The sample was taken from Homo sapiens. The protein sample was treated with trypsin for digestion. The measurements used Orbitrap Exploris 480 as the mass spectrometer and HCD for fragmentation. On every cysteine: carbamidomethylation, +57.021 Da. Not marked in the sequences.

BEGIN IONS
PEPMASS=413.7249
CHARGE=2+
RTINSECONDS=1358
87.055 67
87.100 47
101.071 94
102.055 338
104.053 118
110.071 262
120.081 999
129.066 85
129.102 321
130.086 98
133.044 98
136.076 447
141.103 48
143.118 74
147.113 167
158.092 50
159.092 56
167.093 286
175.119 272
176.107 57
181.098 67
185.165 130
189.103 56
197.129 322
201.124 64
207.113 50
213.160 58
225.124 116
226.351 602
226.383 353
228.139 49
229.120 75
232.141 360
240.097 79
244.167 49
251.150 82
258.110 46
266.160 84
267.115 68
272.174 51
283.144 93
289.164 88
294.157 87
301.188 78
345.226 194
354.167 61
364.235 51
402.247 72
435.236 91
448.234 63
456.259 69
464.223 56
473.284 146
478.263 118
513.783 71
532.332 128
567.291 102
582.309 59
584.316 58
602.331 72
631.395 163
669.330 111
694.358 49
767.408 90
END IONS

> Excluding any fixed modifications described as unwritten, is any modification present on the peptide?
Yes, namely cyclisation to pyroglutamate on the N-terminus.

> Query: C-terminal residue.
R (arginine).

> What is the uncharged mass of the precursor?
Taking the proton mass 1.00728 off the m/z and then multiplying by 2 gives 825.435 Da.

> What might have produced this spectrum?
(-17.03)-QIEAINR
Certainty: 99%
Other possibilities: -

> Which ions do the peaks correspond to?
mz,ion
87.06,Imm-N
101.07,Imm-Q
102.06,Imm-E
158.09,y1-NH3
175.12,y1
197.13,a2
207.11,b2-H2O
225.12,b2
289.16,y2
354.17,b3
402.25,y3
456.26,y4-NH3
473.28,y4
584.32,y5-H2O
602.33,y5

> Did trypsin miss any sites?
No site was missed.

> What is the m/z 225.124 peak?
The m/z 225.124 peak is b2, meaning the first 2 residues (QI), charge 1+.

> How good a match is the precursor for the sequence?
The computed m/z is 413.7245; the error is therefore +0.9 ppm.

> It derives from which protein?
Cytosolic carboxypeptidase 2 (AGBL2, Q5U5Z8), residues 89 to 95.